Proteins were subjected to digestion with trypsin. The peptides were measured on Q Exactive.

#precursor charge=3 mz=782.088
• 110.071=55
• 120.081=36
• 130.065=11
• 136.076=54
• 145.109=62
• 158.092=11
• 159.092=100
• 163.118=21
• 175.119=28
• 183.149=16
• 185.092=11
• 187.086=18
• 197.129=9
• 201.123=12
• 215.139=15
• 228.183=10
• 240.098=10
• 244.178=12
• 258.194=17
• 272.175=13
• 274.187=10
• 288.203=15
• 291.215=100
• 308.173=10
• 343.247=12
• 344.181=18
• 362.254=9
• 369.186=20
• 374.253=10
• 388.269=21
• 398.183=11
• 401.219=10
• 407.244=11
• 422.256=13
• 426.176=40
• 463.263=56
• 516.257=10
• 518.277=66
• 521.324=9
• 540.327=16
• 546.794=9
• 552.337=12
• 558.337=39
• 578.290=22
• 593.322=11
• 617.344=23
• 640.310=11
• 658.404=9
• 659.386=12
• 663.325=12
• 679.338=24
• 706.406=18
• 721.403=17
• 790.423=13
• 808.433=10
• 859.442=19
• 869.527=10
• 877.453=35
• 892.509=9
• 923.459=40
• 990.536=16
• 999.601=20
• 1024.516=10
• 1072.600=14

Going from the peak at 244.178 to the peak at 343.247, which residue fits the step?
A gap of 99.069 fits valine (V), residue mass 99.068.

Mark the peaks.
y1 (291.215), y2 (422.256), y3 (521.324), y5 (706.406), y7 (892.509), b1 (244.178), b2 (343.247), b4 (558.337), b5 (721.403), b6 (808.433), y1-NH3 (274.187), y9-CH4SO (1072.600), b4-H2O (540.327), b6-H2O (790.423), b7-H2O (877.453), b8-H2O (990.536), Imm-Y (136.076), cleaved tag (145.109)

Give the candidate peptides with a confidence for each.
1. [iTRAQ4plex]-VVSQYSSLLSPM[Oxidation]SVNAVMK[iTRAQ4plex]: high, 99%